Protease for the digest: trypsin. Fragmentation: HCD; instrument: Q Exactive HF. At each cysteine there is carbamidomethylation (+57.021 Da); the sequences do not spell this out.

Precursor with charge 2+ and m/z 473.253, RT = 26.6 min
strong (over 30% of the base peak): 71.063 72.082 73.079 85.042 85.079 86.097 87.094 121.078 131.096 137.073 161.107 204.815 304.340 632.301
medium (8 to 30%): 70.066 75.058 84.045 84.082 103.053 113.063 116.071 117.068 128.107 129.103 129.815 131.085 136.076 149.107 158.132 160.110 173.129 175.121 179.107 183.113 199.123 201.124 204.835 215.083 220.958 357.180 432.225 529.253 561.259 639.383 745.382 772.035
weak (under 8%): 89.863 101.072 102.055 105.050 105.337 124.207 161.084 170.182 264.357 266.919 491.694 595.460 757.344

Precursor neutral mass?
Applying (m/z − 1.00728) × 2 yields 944.491 Da.

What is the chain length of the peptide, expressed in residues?
A total of 9 residues.

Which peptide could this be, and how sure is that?
- VTIAEEGAR, very strong, 98%

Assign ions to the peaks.
175.121 [y1], 432.225 [y4], 561.259 [y5], 632.301 [y6], 745.382 [y7], 201.124 [b2], 183.113 [b2-H2O], 173.129 [a2], 72.082 [imm. V], 84.045 [imm. E-H2O], 86.097 [imm. L/I], 102.055 [imm. E]

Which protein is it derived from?
Phosphate carrier protein, mitochondrial (11175525, F5HLB2), residues 97 to 105.

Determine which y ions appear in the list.
y1, y4, y5, y6 and y7.

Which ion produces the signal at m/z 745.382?
At m/z 745.382 the ion is y7, which denotes the last 7 residues (IAEEGAR), charge 1+.

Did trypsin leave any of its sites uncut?
Count: 0.